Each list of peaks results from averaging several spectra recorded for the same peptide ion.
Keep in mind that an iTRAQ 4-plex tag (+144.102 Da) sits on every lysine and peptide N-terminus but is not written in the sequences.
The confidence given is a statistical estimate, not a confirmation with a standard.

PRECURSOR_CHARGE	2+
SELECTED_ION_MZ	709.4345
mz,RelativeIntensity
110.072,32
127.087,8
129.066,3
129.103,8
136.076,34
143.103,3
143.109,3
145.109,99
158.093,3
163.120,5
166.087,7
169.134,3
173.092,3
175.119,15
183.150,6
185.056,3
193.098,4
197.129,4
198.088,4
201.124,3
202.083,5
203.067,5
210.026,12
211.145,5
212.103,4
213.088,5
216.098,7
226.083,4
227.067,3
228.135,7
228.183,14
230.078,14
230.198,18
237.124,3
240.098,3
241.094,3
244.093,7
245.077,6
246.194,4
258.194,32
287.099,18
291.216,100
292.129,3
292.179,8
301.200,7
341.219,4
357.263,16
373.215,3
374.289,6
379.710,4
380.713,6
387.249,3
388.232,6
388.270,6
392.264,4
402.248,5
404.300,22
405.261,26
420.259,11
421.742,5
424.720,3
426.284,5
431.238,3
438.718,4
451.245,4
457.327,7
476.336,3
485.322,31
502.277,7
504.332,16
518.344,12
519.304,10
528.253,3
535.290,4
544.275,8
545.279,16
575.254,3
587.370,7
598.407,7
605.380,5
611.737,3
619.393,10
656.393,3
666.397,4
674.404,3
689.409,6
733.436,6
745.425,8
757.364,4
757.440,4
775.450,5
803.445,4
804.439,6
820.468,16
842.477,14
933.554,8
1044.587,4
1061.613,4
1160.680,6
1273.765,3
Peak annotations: 291.216 -> y1 +K, 404.300 -> y2 +I, 518.344 -> y3 +N, 619.393 -> y4 +T, 733.436 -> y5 +N, 820.468 -> y6 +S, 933.554 -> y7 +L, 1061.613 -> y8 +Q, 1160.680 -> y9 +V, 258.194 -> b1 +I, 357.263 -> b2 +V, 485.322 -> b3 +Q, 598.407 -> b4 +L, 803.445 -> y6-NH3, 1044.587 -> y8-NH3, 230.198 -> a1, 457.327 -> a3, 341.219 -> int VQL, 145.109 -> cleaved tag
Sequence: IVQLSNTNIK
Probability correct: 99%
Modifications: only the fixed ones
Calculated mass: 1416.8544 Da
Explained intensity: 43%
Order not fixed by the main ion series: none

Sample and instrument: The sample was prepared from Plasmodium falciparum. Fragmentation = HCD.